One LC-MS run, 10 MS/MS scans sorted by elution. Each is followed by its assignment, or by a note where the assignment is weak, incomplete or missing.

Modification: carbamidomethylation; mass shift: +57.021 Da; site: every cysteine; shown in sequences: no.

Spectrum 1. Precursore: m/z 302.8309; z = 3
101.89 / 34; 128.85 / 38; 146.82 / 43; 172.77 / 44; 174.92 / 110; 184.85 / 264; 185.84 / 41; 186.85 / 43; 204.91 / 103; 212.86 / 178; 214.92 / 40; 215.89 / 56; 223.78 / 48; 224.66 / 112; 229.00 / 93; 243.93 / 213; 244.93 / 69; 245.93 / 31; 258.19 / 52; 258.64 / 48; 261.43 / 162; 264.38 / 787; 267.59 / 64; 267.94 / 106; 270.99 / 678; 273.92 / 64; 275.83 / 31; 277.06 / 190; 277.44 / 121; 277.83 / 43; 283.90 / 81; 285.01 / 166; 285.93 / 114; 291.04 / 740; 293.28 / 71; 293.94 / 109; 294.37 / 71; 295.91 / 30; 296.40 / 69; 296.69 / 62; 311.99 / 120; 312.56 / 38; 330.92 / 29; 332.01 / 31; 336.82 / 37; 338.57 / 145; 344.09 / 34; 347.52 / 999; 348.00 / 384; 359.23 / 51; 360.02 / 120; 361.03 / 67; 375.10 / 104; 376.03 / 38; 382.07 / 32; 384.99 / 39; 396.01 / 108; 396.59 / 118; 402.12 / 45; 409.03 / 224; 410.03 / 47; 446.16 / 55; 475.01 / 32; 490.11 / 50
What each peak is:
ion	m/z
y1 +R	174.92
y3 +PH	409.03
y4++ +L	261.43
y6++ +AT	347.52
y7++ +P	396.59
y7+++	264.38
b2 +DP	212.86
b3 +A	283.90
b4 +T	384.99
y2-H2O	293.94
a2	184.85
y2 or y5++	311.99
y3 isotope	410.03
Peptide matches:
- DPATLPHR | 95%
Formula: C39H63N13O12
Theoretical neutral mass: 905.4719 Da
Error: -1.1 ppm
Share of listed intensity explained: 39%
Bond coverage: 6 of 7
Residues the ladder does not order: P6-H7

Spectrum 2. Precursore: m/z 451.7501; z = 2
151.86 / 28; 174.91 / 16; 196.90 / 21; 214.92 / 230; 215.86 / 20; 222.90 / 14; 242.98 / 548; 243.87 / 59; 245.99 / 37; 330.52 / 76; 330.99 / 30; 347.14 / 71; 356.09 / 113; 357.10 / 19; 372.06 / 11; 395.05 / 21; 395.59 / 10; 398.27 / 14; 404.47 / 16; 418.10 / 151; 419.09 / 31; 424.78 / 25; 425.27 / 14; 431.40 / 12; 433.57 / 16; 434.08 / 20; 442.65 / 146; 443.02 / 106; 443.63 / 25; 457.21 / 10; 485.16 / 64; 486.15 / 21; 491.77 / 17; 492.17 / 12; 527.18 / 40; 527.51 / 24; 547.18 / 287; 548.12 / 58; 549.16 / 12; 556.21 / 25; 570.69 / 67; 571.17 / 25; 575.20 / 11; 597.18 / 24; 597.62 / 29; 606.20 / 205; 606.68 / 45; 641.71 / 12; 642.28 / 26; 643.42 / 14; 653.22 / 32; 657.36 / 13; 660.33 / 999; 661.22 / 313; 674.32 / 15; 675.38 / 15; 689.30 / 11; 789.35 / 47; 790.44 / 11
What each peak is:
ion	m/z
y2 +AR	245.99
y3 +T	347.14
y4 +A	418.10
y5 +E	547.18
y6 +L	660.33
y7 +E	789.35
b2 +LE	242.98
b3 +L	356.09
b4 +E	485.16
b5 +A	556.21
y6-H2O	642.28
a2	214.92
parent-H2O++	442.65
b3 isotope	357.10
y4 isotope	419.09
b4 isotope	486.15
y5 isotope	548.12
y6-H2O isotope	643.42
y6 isotope	661.22
y7 isotope	790.44
Peptide matches:
- LELEATAR | 99%
Formula: C38H67N11O14
Theoretical neutral mass: 901.4869 Da
Error: -1.4 ppm
Share of listed intensity explained: 73%
Bond coverage: 6 of 7
Residues the ladder does not order: A7-R8

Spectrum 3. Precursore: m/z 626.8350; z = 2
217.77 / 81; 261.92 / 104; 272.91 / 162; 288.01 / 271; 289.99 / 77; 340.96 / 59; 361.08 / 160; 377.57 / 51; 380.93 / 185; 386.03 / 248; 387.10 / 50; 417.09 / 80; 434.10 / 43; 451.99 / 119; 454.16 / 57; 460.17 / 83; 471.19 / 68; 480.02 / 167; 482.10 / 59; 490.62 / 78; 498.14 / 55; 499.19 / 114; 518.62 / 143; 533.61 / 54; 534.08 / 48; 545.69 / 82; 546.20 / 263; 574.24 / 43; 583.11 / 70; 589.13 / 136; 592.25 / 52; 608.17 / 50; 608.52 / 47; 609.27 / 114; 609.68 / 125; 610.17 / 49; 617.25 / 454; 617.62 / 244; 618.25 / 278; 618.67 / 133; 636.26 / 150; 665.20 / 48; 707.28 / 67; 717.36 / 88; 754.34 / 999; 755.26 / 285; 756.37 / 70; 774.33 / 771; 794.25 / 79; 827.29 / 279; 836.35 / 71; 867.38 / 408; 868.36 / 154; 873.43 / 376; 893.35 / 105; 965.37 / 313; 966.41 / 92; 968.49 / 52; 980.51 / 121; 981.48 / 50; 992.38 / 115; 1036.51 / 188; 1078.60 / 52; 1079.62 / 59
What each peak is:
ion	m/z
y2 +LR	288.01
y3 +E	417.09
y4 +E	546.20
y5 +A	617.25
y6 +H	754.34
y6++	377.57
y7 +I	867.38
y7++	434.10
y8 +L	980.51
y8++	490.62
b3 +SGQ	272.91
b4 +L	386.03
b5 +I	499.19
b6 +H	636.26
b7 +A	707.28
b8 +E	836.35
b9 +E	965.37
b10 +L	1078.60
y10-H2O++	574.24
a5	471.19
a6	608.17
parent-H2O++	617.62
b4 isotope	387.10
y6 isotope	755.26
y7 isotope	868.36
b9 isotope	966.41
y8 isotope	981.48
Peptide matches:
- SGQLIHAEELR | 99%
Formula: C53H89N17O18
Theoretical neutral mass: 1251.6571 Da
Error: -1.4 ppm
Share of listed intensity explained: 51%
Bond coverage: 8 of 10
Residues the ladder does not order: S1-Q3

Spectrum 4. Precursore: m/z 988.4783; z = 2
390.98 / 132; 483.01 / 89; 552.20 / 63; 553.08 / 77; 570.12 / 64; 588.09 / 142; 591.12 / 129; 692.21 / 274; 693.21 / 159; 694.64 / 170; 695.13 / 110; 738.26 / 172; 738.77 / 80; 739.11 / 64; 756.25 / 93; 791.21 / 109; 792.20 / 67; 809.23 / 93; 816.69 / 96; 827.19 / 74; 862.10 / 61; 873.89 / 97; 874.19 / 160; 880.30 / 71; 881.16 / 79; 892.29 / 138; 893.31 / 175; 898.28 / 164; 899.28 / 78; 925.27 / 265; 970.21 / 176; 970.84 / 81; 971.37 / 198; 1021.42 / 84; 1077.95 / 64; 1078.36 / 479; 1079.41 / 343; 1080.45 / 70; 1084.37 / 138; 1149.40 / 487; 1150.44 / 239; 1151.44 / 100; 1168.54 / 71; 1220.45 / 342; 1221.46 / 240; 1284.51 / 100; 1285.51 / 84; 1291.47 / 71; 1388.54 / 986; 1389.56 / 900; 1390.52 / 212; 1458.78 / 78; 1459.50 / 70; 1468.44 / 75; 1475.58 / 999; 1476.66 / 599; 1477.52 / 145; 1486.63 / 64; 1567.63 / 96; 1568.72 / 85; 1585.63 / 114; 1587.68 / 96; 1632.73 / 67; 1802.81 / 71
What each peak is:
ion	m/z
y3 +TDR	390.98
y5 +TV	591.12
y6 +T	692.21
y7 +V	791.21
y8 +T	892.29
y9 +E	1021.42
y10 +G	1078.36
y11 +A	1149.40
y12 +A	1220.45
y13 +A	1291.47
y14 +P	1388.54
y14++	694.64
y15 +S	1475.58
y15++	738.77
y18++ +DGV	873.89
b6	588.09
b8 +PA	756.25
b9 +A	827.19
b10 +A	898.28
b12 +GE	1084.37
b14 +TV	1284.51
b16 +TT	1486.63
b17 +V	1585.63
b5-H2O	483.01
b6-H2O	570.12
b9-H2O	809.23
b10-H2O	880.30
b10-NH3	881.16
b16-H2O	1468.44
b17-H2O	1567.63
y6 isotope	693.21
y7 isotope	792.20
b10 isotope	899.28
y10 isotope	1079.41
y11 isotope	1150.44
y12 isotope	1221.46
b14 isotope	1285.51
y14 isotope	1389.56
y15 isotope	1476.66
b17-H2O isotope	1568.72
Peptide matches:
- TQDGVSPAAAGETVTTVTDR | 99%
Formula: C80H134N24O34
Theoretical neutral mass: 1974.9494 Da
Error: -3.7 ppm
Share of listed intensity explained: 76%
Bond coverage: 14 of 19
Residues the ladder does not order: T1-Q2, D3-V5, T18-R20

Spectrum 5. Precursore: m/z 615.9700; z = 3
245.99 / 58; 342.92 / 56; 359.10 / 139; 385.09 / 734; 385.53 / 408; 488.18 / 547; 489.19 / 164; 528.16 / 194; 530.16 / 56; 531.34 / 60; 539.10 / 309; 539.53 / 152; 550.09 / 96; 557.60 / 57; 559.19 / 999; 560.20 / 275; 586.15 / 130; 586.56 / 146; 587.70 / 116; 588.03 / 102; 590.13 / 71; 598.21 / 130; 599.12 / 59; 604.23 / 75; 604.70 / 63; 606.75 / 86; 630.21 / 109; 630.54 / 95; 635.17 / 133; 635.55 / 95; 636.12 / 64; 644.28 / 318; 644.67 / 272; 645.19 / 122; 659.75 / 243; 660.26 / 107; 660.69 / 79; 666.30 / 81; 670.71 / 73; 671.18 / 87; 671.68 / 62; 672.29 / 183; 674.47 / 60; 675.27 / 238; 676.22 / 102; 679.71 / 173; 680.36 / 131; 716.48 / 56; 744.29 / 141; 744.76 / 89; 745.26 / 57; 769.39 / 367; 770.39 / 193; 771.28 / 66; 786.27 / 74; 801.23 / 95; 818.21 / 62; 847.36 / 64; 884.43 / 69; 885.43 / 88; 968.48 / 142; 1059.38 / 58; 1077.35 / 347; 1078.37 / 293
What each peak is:
ion	m/z
y2 +AR	245.99
y3 +L	359.10
y4 +E	488.18
y5 +A	559.19
y6 +L	672.29
y7 +P	769.39
y7++	385.09
y8 +D	884.43
y10++ +DD	557.60
y11++ +G	586.56
y12++ +F	659.75
y13++ +L	716.48
b5	528.16
b6 +F	675.27
b8 +GD	847.36
b10 +DD	1077.35
b10++	539.10
b11++ +P	588.03
b12++ +L	644.28
b13++ +A	679.71
b14++ +E	744.29
b15++ +L	801.23
b10-H2O	1059.38
b10-H2O++	530.16
b12-H2O++	635.17
b13-H2O++	670.71
y4 isotope	489.19
y5 isotope	560.20
b6 isotope	676.22
y7 isotope	770.39
b10 isotope	1078.37
Peptide matches:
- GKNDLFGDDDPLAELAR | 99%
Formula: C79H124N22O29
Theoretical neutral mass: 1844.8905 Da
Error: -1.2 ppm
Share of listed intensity explained: 67%
Bond coverage: 12 of 16
Protein: Sporulation protein (HLI17_10940, A0A7Y2R3R5)
Residues the ladder does not order: G1-D4, A16-R17

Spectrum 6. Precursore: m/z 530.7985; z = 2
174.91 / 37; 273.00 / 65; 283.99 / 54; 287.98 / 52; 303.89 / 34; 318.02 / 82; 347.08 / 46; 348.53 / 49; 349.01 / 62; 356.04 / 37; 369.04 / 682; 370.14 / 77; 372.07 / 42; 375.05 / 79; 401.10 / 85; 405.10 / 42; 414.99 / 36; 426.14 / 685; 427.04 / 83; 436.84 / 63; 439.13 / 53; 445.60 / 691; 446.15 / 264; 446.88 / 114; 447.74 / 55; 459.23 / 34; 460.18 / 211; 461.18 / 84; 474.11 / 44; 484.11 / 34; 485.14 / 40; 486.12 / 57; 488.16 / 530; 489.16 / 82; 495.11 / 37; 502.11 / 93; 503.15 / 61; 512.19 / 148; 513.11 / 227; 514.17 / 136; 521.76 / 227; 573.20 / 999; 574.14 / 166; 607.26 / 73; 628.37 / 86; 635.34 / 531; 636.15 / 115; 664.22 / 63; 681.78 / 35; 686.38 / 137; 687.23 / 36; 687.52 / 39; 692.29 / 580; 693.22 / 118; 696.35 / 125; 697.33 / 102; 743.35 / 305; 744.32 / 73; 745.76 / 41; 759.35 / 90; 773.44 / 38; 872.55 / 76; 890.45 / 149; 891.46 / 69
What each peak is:
ion	m/z
y1 +R	174.91
y3 +PP	369.04
y4 +G	426.14
y5 +F	573.20
y6 +I	686.38
y7 +G	743.35
y8 +F	890.45
y8++	445.60
b3 +GIF	318.02
b4 +G	375.05
b5 +I	488.16
b6 +F	635.34
b7 +G	692.29
a4	347.08
a5	460.18
a6	607.26
parent-H2O++	521.76
y3 isotope	370.14
y4 isotope	427.04
b5 isotope	489.16
y5 isotope	574.14
b6 isotope	636.15
y6 isotope	687.23
b7 isotope	693.22
y7 isotope	744.32
y8 isotope	891.46
Peptide matches:
- GIFGIFGPPR | 50%
- GIFGLFGPPR | 50%
Mass alone cannot separate the I and L versions.

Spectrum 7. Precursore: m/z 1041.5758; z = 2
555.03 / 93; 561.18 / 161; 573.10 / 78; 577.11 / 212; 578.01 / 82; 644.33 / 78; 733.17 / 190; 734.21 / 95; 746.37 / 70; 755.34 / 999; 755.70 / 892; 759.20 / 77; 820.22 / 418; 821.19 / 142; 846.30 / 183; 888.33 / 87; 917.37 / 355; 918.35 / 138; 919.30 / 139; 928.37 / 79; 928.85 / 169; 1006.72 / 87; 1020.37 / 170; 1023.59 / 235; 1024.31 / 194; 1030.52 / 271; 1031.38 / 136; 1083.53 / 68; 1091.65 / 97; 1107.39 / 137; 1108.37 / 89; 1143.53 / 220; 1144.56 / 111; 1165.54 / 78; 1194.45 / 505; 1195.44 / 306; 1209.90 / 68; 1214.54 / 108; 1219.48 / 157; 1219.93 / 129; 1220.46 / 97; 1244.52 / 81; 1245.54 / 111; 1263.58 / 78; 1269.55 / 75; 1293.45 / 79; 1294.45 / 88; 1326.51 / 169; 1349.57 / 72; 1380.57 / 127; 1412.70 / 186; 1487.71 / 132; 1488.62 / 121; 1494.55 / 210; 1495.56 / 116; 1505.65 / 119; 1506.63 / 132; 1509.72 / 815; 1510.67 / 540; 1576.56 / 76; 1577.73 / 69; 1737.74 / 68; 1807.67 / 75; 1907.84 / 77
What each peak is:
ion	m/z
y6	644.33
y7 +D	759.20
y8 +S	846.30
y9 +A	917.37
y10 +L	1030.52
y11 +L	1143.53
y12 +A	1214.54
y14 +PT	1412.70
y15 +P	1509.72
y15++	755.34
y19++	928.85
b6	573.10
b12	1165.54
b18	1737.74
b20 +GL	1907.84
y15-H2O++	746.37
b6-H2O	555.03
y9 isotope	918.35
y10 isotope	1031.38
y11 isotope	1144.56
y15 isotope	1510.67
Peptide matches:
- LLSDGSPPTALLASDSLVGLR | 99%
Formula: C91H156N24O31
Theoretical neutral mass: 2081.1368 Da
Error: +0.1 ppm
Share of listed intensity explained: 42%
Bond coverage: 12 of 20
Residues the ladder does not order: S3-S6, P8-T9, S16-V18, G19-L20

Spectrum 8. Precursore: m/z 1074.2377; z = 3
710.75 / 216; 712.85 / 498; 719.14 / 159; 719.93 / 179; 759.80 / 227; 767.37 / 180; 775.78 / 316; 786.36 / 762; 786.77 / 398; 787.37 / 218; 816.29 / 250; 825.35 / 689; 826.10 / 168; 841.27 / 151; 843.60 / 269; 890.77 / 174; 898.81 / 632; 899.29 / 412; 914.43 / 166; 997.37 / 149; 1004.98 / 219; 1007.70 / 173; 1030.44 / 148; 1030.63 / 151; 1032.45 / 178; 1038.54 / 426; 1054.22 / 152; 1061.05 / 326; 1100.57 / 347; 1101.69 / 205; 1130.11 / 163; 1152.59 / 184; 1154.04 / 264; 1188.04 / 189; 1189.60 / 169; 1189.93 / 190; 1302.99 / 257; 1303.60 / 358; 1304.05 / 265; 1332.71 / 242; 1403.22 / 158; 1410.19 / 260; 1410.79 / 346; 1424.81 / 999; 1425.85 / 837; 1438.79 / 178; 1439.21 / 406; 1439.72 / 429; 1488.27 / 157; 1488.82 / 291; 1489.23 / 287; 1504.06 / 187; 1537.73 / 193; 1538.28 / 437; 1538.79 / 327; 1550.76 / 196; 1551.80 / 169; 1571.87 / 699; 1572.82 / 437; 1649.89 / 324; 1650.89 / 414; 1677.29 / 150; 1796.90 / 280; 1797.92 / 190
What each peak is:
ion	m/z
y8	843.60
y9 +A	914.43
y11 +DA	1100.57
y14 +PNL	1424.81
y15 +F	1571.87
y15++	786.36
b14	1550.76
b14++	775.78
b15 +V	1649.89
b15++	825.35
b16 +F	1796.90
b16++	898.81
b18++ +PN	1004.98
b19++ +L	1061.05
b21++ +DA	1154.04
b22++ +A	1189.93
b24++ +NI	1303.60
b26++ +TL	1410.19
b27++ +G	1439.21
b28++ +V	1488.27
b29++ +V	1538.28
y11 isotope	1101.69
y14 isotope	1425.85
b14 isotope	1551.80
y15 isotope	1572.82
b16 isotope	1797.92
Peptide matches:
- VMPDTTLHDEANLLVFPNLDAANITLGVVK | 90%
Formula: C144H234N36O45S
Theoretical neutral mass: 3219.6850 Da
Error: +2.0 ppm
Share of listed intensity explained: 53%
Bond coverage: 12 of 29
Residues the ladder does not order: V1-L14, P17-N18, D20-A21, N23-I24, T25-L26

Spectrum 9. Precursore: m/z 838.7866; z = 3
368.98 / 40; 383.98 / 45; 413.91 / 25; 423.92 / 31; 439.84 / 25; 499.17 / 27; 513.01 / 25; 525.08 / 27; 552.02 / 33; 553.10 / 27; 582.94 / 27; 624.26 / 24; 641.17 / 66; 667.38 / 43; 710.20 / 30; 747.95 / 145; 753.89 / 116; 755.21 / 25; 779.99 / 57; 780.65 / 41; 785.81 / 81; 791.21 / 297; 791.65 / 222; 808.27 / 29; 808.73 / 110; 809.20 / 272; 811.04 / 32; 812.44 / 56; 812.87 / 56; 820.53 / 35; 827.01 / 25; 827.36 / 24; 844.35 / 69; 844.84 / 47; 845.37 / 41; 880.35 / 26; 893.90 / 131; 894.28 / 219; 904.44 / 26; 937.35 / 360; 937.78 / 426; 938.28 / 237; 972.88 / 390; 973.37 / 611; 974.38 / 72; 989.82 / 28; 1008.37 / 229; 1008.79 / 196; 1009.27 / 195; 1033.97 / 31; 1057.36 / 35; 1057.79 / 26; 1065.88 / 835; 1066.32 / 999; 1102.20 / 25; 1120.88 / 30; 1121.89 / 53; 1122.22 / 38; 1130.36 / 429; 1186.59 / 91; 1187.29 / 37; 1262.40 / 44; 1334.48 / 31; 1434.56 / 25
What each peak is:
ion	m/z
y14++	780.65
y15++ +G	809.20
y17++ +VA	894.28
y18++ +S	937.78
y19++ +A	973.37
y20++ +A	1008.37
y21++ +D	1066.32
y22++ +Q	1130.36
y22+++	753.89
y23++ +L	1186.59
y23+++	791.65
b5	499.17
b9	827.36
y22-H2O+++	747.95
b7-NH3	624.26
b10-H2O	880.35
y23-H2O+++ or y23-NH3+++	785.81
Peptide matches:
- AALQDAASVAGLLVTTEAM(ox)IAEKPK | 90%
Formula: C109H188N28O37S
Theoretical neutral mass: 2513.3411 Da
Error: -1.2 ppm
Share of listed intensity explained: 49%
Bond coverage: 10 of 24
Protein: Chaperonin GroEL (groL, A0A7Y2W4X6)
Residues the ladder does not order: L12-K25

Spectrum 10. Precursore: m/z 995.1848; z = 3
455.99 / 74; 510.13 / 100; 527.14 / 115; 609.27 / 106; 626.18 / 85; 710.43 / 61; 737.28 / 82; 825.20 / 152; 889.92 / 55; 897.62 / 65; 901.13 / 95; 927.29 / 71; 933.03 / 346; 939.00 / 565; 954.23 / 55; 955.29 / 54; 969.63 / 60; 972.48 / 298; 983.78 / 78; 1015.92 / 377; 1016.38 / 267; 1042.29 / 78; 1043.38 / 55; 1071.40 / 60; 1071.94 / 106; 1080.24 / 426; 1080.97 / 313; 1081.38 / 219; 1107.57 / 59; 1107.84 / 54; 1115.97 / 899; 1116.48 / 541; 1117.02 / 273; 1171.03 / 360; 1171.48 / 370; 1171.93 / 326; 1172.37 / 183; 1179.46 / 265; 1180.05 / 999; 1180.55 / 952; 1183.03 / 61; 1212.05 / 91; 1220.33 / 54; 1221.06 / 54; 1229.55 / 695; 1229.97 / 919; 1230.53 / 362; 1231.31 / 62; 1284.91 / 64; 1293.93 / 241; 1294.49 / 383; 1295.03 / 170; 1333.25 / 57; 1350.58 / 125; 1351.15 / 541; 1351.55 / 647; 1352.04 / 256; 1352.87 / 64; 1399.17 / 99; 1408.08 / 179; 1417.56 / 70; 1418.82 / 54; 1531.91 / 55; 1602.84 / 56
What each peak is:
ion	m/z
y13	1417.56
y18++	972.48
y19++ +S	1015.92
y20++ +E	1080.24
y21++ +A	1115.97
y22++ +Q	1180.05
y23++ +V	1229.55
y24++ +E	1293.93
y25++ +N	1351.15
y25+++	901.13
b5	527.14
b6 +V	626.18
b8 +QA	825.20
b5-NH3	510.13
b6-NH3	609.27
b7-NH3	737.28
b22-NH3++ or b22-H2O++	1212.05
Peptide matches:
- AVLNEVQAESGEIILFIDEMHTLVGAGK | 90%
Formula: C132H215N33O43S
Theoretical neutral mass: 2982.5372 Da
Error: -1.6 ppm
Share of listed intensity explained: 36%
Bond coverage: 9 of 27
Protein: Chaperone protein ClpB (clpB, A0A7Y2R884)
Residues the ladder does not order: A1-L3, G11-L15, F16-K28

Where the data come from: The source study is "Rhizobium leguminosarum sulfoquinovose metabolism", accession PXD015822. Sampled organism(s): Rhizobium cf. leguminosarum. Whole-cell lysates in SDS buffer, acetone precipitation, urea/thiourea resuspension, TCEP reduction, chloroacetamide alkylation, overnight trypsin digestion, C18 StageTip cleanup; label-free DDA on LTQ Orbitrap Elite. Recorded for this sample: material: whole cell lysate; treatment: sulfoquinovose. Protein cleavage by trypsin. Mass spectrometer: LTQ Orbitrap Elite. Fragmentation method: CID. MS2 resolution: low (0.5 m/z tolerance).